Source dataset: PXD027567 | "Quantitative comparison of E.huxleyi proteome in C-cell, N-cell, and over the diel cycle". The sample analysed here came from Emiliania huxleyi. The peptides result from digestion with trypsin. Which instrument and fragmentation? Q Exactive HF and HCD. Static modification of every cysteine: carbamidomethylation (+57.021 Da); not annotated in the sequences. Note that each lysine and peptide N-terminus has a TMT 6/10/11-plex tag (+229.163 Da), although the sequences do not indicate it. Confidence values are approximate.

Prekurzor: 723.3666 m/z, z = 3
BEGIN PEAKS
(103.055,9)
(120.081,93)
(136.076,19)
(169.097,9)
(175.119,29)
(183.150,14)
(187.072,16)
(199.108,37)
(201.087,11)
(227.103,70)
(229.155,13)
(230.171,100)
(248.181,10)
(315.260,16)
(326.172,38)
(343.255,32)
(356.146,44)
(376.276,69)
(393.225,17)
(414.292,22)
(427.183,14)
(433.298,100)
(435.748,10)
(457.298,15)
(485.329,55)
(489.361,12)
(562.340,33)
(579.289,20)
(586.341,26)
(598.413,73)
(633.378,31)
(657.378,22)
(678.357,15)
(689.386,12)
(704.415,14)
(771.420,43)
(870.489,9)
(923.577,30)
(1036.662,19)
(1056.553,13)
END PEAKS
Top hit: INEANVGEFASEVGEAFR (confidence 99%)
PTMs: only the fixed ones; Precursor error: +1.4 ppm; Bonds covered: 11 of 17; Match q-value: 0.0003; Protein: ShKT domain-containing protein (EMIHUDRAFT_242726, R1DYN2); Species: Emiliania huxleyi; Residues the ladder does not order: G7-E8, F9-E12, G14-E15, A16-F17
Fragment ions: 175.12 -> y1, 393.23 -> y3, 579.29 -> y5, 678.36 -> y6, 343.26 -> b1, 457.30 -> b2, 586.34 -> b3, 657.38 -> b4, 771.42 -> b5, 870.49 -> b6, 1056.55 -> b8, 315.26 -> a1, 120.08 -> imm. F, 230.17 -> whole tag